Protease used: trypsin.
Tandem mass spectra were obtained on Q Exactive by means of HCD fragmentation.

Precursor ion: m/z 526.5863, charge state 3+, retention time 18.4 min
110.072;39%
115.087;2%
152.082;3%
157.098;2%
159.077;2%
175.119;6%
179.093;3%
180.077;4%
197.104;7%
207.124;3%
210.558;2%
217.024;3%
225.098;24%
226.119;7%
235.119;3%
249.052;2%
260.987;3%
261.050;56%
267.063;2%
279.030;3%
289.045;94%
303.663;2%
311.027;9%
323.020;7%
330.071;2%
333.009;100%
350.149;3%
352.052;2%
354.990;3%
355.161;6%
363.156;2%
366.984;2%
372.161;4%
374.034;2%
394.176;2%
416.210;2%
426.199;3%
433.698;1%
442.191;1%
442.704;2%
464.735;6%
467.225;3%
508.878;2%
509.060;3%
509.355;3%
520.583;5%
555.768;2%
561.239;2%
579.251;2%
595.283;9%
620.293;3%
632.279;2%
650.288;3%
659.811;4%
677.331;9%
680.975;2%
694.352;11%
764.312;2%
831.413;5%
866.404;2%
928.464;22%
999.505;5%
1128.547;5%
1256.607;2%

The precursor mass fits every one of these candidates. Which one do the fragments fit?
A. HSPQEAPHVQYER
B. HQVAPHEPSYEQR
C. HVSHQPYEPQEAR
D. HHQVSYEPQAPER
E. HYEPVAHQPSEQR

A, which is HSPQEAPHVQYER. Ion types: b and y; matched: 16 for A, 2 for B, 1 for C, 1 for D and 1 for E.

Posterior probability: 0.99
Fragment annotation: 110.072 immonium H, 225.098 b2, 928.464 y7, 694.352 y5, 677.331 y11^2, 595.283 y4, 197.104 a2, 355.161 PQE internal, 175.119 y1, 464.735 y7^2, 1128.547 y9, 831.413 y6, 999.505 y8, 520.583 parent-H2O^3, 426.199 PQEA internal, 650.288 b6, 620.293 y10-NH3^2, 467.225 y3, 632.279 b6-H2O, 416.210 y6^2, 1256.607 y10, 442.704 b8^2, 579.251 b5, 555.768 y9-H2O^2, 561.239 b5-H2O, 433.698 b8-H2O^2, 442.191 SPQE internal